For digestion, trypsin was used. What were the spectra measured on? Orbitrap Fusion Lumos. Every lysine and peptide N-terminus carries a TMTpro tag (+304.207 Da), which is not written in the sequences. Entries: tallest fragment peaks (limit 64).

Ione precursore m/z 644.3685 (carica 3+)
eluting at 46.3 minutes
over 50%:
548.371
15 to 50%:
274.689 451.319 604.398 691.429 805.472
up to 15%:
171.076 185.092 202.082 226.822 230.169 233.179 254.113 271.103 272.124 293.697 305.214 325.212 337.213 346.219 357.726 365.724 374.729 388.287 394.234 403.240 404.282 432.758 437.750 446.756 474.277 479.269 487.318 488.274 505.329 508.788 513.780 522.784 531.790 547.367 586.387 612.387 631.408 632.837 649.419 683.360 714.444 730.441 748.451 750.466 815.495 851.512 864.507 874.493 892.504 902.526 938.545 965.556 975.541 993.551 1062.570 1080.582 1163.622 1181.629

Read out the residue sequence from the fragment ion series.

The precursor has m/z 644.3685 and charge 3+, which gives a neutral mass of 1930.084 Da.

Take water plus a proton (19.018) as the start and read the y series from the C-terminus:
y1 451.319: +432.301 = K(+304.21)
y2 548.371: +97.052 = P
y3 649.419: +101.048 = T
y4 750.466: +101.047 = T
y5 851.512: +101.046 = T
y6 938.545: +87.033 = S
End of the y ladder to MH+: 992.55 = a gap, left open

Beginning at a proton (1.007), read the b ions from the N-terminus:
b1 404.282: +403.275 = V with the terminal +304.21
b2 505.329: +101.047 = T
b3 604.398: +99.069 = V
b4 691.429: +87.031 = S
b5 748.451: +57.022 = G
b6 805.472: +57.021 = G
b7 892.504: +87.032 = S
b8 993.551: +101.047 = T
b9 1080.582: +87.031 = S
b10 1181.629: +101.047 = T

Answer: the peptide is VTVSGGSTSTTTPK, with calculated mass 1930.087 Da.

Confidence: 99%
Peak annotations:
m/z 202.082: internal SGG
m/z 274.689: y2++
m/z 305.214: whole tag
m/z 325.212: y3++
m/z 404.282: b1
m/z 451.319: y1
m/z 487.318: b2-H2O
m/z 505.329: b2
m/z 548.371: y2
m/z 586.387: b3-H2O
m/z 604.398: b3
m/z 631.408: y3-H2O
m/z 649.419: y3
m/z 691.429: b4
m/z 730.441: b5-H2O
m/z 748.451: b5
m/z 750.466: y4
m/z 805.472: b6
m/z 851.512: y5
m/z 864.507: a7
m/z 874.493: b7-H2O
m/z 892.504: b7
m/z 938.545: y6
m/z 965.556: a8
m/z 975.541: b8-H2O
m/z 993.551: b8
m/z 1062.570: b9-H2O
m/z 1080.582: b9
m/z 1163.622: b10-H2O
m/z 1181.629: b10